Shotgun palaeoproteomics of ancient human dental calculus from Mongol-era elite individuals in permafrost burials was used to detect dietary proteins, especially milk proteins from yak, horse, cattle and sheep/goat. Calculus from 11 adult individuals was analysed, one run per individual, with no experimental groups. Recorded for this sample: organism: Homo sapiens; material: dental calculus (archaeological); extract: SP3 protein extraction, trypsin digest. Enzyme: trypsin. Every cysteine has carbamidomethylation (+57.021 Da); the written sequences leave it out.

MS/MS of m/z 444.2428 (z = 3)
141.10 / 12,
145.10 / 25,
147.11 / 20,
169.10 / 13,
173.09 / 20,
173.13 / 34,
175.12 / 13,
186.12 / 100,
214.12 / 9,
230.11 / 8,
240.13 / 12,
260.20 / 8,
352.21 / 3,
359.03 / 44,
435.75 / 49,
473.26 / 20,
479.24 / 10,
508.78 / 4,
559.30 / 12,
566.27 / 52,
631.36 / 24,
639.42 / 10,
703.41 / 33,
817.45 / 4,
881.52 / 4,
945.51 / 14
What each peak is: 147.11 y1 +K; 703.41 y6; 352.21 y6^2; 817.45 y7 +N; 945.51 y9 +GA; 473.26 y9^2; 508.78 y10^2 +A; 559.30 y11^2 +T; 214.12 b2 +NV; 639.42 y6-CH4SO; 881.52 y9-CH4SO; 186.12 a2; 230.11 TAG internal
Candidate: NVTAGANPM(+15.99)ALKK - 99%
Mods: oxidation on M9; Elemental formula: C56H99N17O18S; Error: -0.7 ppm; Explained intensity: 43%; Measured neutral mass: 1329.707 Da